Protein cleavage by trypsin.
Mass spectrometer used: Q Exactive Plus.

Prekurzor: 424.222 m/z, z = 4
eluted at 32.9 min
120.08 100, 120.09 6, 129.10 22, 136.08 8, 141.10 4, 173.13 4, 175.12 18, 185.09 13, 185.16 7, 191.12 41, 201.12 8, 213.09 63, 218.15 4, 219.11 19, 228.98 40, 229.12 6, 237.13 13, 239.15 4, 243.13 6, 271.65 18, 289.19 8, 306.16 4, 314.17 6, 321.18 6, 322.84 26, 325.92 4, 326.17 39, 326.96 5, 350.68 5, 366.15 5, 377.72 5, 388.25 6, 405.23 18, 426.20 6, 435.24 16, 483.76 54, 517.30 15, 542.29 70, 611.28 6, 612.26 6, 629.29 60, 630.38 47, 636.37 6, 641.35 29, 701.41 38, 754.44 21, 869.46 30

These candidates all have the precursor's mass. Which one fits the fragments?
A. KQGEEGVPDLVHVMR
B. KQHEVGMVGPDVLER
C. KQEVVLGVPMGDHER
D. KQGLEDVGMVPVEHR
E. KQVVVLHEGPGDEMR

KQGEEGVPDLVHVMR, option A.

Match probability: 99%
Peak labels: 120.08 b2-H2O^2 | 175.12 y1 | 185.09 int PD-CO | 201.12 int DL-CO | 213.09 int PD | 229.12 int DL | 237.13 int VH | 239.15 b2-H2O | 271.65 y4^2 | 306.16 y2 | 321.18 y5^2 | 322.84 y8^3 | 326.17 int PDL | 377.72 y6^2 | 405.23 y3 | 426.20 b4-NH3 | 435.24 y7^2 | 483.76 y8^2 | 542.29 y4 | 611.28 b6-H2O | 612.26 b6-NH3 | 629.29 b6 | 641.35 y5 | 754.44 y6 | 869.46 y7